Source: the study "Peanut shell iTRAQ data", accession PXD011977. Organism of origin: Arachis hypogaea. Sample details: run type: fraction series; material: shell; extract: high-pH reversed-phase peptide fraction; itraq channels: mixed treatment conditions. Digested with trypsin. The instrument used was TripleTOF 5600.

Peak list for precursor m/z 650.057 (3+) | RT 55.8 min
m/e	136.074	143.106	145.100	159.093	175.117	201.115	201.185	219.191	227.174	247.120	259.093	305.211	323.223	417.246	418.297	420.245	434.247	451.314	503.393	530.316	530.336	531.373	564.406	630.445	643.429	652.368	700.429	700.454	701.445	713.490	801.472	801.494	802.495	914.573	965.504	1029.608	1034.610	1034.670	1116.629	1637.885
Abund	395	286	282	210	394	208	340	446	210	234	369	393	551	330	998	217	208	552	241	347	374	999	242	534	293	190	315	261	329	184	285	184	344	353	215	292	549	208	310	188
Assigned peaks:
175.117 → y1 +R
417.246 → y3 +IE
530.336 → y4 +I
700.429 → y6 +GI
801.472 → y7 +T
914.573 → y8 +L
1029.608 → y9 +D
1116.629 → y10 +S
418.297 → b1 +[iTRAQ8plex]-L
531.373 → b2 +L
630.445 → b3 +V
1034.610 → b7
713.490 → b4-H2O
503.393 → a2
227.174 → int(II)
305.211 → whole tag
Potential peptides: {"[iTRAQ8plex]-LLVTTSDLTGIIIER": "99%"}
Chemical formula: C80[13C]7H154N21[15N]O27
Calculated mass: 1947.1559 Da
Backbone bonds with an ion: 11 of 14
Order not fixed by the main ion series: G10-I11, I13-E14